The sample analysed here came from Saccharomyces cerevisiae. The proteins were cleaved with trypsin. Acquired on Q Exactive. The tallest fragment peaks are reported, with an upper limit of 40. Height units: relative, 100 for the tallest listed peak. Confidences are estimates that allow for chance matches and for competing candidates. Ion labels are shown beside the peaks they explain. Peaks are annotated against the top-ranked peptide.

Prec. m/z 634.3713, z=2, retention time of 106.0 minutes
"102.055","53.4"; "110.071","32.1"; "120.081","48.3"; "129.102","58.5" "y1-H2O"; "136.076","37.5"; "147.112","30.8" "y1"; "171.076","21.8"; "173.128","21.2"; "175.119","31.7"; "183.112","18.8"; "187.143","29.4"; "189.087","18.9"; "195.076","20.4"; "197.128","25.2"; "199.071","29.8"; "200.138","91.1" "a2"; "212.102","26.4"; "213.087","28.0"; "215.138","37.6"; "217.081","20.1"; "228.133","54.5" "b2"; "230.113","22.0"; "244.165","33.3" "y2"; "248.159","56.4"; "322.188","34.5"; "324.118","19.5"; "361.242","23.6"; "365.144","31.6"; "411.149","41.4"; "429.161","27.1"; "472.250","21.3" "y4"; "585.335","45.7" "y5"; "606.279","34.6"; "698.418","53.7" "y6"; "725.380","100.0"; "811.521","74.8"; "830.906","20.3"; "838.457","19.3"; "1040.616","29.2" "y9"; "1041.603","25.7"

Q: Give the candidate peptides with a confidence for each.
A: NLTQLIINNPK
Reliability: secure, 99%

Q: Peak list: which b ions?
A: b2.

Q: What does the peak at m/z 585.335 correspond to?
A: The peak at m/z 585.335 is assigned to y5, which represents the last 5 residues (INNPK), charge 1+.

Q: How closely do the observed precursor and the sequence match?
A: Error -1.2 ppm vs. calculated m/z 634.3721.